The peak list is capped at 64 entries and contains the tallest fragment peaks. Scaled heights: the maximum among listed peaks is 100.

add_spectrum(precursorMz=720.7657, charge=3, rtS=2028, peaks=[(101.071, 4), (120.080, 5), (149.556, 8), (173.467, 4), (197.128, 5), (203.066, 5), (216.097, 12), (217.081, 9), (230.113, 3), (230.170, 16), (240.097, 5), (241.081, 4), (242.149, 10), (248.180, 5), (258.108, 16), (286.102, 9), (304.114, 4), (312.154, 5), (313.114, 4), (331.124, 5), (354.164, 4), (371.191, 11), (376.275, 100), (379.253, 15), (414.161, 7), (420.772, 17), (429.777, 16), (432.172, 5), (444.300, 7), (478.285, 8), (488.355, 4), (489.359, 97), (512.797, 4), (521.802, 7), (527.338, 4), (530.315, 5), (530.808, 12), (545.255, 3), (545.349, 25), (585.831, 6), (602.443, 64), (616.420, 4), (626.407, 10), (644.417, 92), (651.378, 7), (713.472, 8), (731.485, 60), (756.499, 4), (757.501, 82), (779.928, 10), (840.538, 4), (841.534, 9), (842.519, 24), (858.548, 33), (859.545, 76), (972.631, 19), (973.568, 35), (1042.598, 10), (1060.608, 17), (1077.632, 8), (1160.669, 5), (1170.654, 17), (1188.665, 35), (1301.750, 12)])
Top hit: [+229.1629]-TLTVLTDSQIQELLK[+229.1629] [99%]
PTMs: a TMT 6/10/11-plex tag on the N-terminus and a TMT 6/10/11-plex tag on K15
Intensity explained: 85%
From protein: Ornithine cyclodeaminase-like protein (CTHT_0042530, G0SAJ7)
Order taken from the database: T1-L2
Marked peaks: Imm-Q (101.071), internal DS (203.066), internal SQ (216.097), internal TD (217.081), internal QE-CO (230.113), cleaved tag (230.170), internal QE-H2O (240.097), internal QI (242.149), internal QE (258.108), internal TDS-H2O (286.102), internal TDS (304.114), internal DSQ-H2O (313.114), internal DSQ (331.124), internal IQE (371.191), y1 (376.275), internal TDSQ (432.172), b2 (444.300), y2 (489.359), b3-H2O (527.338), b3 (545.349), y3 (602.443), a4 (616.420), b4-H2O (626.407), b4 (644.417), y4-H2O (713.472), y4 (731.485), b5 (757.501), b6-H2O (840.538), y5-H2O (841.534), y5-NH3 (842.519), b6 (858.548), y5 (859.545), y6 (972.631), b7 (973.568), b8-H2O (1042.598), b8 (1060.608), a9 (1160.669), b9-H2O (1170.654), b9 (1188.665), b10 (1301.750)

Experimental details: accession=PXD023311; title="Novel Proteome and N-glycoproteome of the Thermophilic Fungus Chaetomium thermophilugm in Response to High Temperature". Derived from Thermochaetoides thermophila. The sample: strain: CGMCC 3.17990; material: mycelium; medium: CCM medium; time: 3 days growth; temperature: 30, 50 and 55 °C mixed in one TMT set; fraction: 11. The protease used was trypsin. Spectra were acquired by HCD fragmentation; the instrument was Q Exactive Plus.